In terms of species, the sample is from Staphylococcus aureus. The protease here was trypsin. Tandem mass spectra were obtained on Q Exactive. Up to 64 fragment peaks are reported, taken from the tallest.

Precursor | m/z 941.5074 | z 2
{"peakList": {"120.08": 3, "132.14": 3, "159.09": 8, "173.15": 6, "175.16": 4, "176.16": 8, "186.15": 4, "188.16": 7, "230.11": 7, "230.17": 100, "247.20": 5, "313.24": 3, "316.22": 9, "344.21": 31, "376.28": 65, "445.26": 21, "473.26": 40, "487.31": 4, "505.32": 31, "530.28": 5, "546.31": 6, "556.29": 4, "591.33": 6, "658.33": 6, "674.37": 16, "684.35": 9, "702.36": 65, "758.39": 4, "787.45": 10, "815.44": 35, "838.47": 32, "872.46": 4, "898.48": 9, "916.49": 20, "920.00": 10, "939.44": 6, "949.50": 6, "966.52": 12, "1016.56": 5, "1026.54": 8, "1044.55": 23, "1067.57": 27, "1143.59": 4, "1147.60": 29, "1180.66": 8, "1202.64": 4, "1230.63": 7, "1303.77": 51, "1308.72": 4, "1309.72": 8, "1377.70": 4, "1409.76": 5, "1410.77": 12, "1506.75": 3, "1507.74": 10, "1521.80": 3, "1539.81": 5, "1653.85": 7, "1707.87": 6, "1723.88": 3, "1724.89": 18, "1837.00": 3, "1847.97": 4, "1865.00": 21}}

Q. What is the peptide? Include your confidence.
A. (+229.16)-NETQITQWFEK(+229.16) (0.99)

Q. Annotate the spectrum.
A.
mz,ion
376.28,y1
505.32,y2
838.47,y4
966.52,y5
1067.57,y6
1180.66,y7
1308.72,y8
1409.76,y9
344.21,b1
473.26,b2
702.36,b4
815.44,b5
916.49,b6
1044.55,b7
1230.63,b8
1377.70,b9
1506.75,b10
487.31,y2-H2O
949.50,y5-NH3
556.29,b3-H2O
684.35,b4-H2O
898.48,b6-H2O
1026.54,b7-H2O
316.22,a1
445.26,a2
546.31,a3
674.37,a4
787.45,a5
1016.56,a7
1202.64,a8
230.11,internal-TQ
120.08,imm. F
159.09,imm. W
230.17,whole tag